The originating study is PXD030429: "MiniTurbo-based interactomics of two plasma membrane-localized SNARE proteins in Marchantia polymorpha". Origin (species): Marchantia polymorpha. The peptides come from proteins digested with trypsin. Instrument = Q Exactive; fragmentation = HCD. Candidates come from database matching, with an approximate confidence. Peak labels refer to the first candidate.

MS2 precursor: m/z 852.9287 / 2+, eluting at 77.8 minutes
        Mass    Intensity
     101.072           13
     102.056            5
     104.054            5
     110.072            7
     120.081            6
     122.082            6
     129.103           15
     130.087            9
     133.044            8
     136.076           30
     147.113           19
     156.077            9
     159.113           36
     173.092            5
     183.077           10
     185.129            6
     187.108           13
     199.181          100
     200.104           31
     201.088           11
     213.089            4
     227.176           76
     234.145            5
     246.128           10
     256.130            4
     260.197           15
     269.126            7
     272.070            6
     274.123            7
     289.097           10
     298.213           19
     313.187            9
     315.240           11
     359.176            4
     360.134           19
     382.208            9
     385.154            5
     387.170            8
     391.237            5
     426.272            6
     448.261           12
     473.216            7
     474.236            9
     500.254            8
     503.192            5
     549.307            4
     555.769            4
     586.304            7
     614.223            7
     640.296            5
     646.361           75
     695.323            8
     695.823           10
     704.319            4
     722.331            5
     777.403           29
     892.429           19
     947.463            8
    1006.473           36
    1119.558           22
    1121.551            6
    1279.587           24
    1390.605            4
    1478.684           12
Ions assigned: 147.113: y1; 260.197: y2; 391.237: y3; 448.261: y4; 549.307: y5; 646.361: y6; 777.403: y7; 892.429: y8; 1006.473: y9; 1119.558: y10; 1279.587: y11; 640.296: y11++; 1478.684: y13; 227.176: b2; 298.213: b3; 426.272: b4; 586.304: b5; 129.103: y1-H2O; 130.087: y1-NH3; 695.323: y12-H2O++; 199.181: a2; 185.129: internal-IA; 200.104: internal-AQ; 246.128: internal-C[Carbamidomethyl]L-CO; 256.130: internal-PTG; 274.123: internal-C[Carbamidomethyl]L; 289.097: internal-QC[Carbamidomethyl]; 313.187: internal-IAQ; 360.134: internal-AQC[Carbamidomethyl]; 387.170: internal-MPTG; 473.216: internal-IAQC[Carbamidomethyl]; 500.254: internal-PTGMI; 503.192: internal-C[Carbamidomethyl]LND; 101.072: imm Q; 104.054: imm M; 133.044: imm C(cam); 695.823: y12-H2O++ isotope
Shortlist:
* IIAQC[Carbamidomethyl]LNDMPTGMIK | 99%
Modifications: carbamidomethylation on C5
Calculated monoisotopic mass: 1703.8409 Da
Mass error: +1.2 ppm
Explained intensity: 74%
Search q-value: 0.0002
Source protein: NADH dehydrogenase [ubiquinone] iron-sulfur protein 2 (AXG93_3036s1170, A0A176W783)
Protein positions: 348-362
Residues whose order the peaks leave open: none